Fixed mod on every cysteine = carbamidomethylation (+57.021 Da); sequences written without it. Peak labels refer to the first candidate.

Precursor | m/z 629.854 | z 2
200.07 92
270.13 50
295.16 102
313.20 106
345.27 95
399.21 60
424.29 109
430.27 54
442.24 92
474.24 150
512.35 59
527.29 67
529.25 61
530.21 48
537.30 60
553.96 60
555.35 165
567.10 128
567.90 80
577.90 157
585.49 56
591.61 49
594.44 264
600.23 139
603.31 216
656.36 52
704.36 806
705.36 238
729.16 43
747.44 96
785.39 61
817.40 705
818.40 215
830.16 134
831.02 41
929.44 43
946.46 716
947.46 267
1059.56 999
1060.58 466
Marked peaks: [(345.27, "y3"), (474.24, "y4"), (603.31, "y5"), (704.36, "y6"), (817.40, "y7"), (946.46, "y8"), (1059.56, "y9"), (594.44, "y10(2+)"), (200.07, "b2"), (313.20, "b3"), (442.24, "b4"), (555.35, "b5"), (656.36, "b6"), (785.39, "b7"), (270.13, "y2-18"), (929.44, "y8-17"), (295.16, "b3-18"), (424.29, "b4-18"), (537.30, "b5-18"), (527.29, "a5"), (705.36, "y6+i"), (818.40, "y7+i"), (947.46, "y8+i"), (1060.58, "y9+i")]
Assignment: AKLEITEEGLR (confidence 99%)
Monoisotopic mass: 1257.6929 Da
Bond coverage: 8 of 10
Protein: PB1 domain-containing protein (mhp683, Q5ZZM4)
Location: 903-913
Species: Mesomycoplasma hyopneumoniae
Order taken from the database: G9-R11

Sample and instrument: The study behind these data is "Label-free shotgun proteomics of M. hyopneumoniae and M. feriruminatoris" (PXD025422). Organisms in this study: Mesomycoplasma hyopneumoniae 232 and Mycoplasma feriruminatoris. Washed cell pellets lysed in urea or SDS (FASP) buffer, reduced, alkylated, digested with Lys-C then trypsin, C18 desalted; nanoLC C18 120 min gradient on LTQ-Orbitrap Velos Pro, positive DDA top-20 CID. The sample: strain: 232; material: cells; medium: Hayflick medium without glucose with 0.5% sodium pyruvate; time: 48 h growth. The peptides result from digestion with trypsin. Acquisition: CID on LTQ Orbitrap Velos. MS2 resolution: low (0.5 m/z tolerance).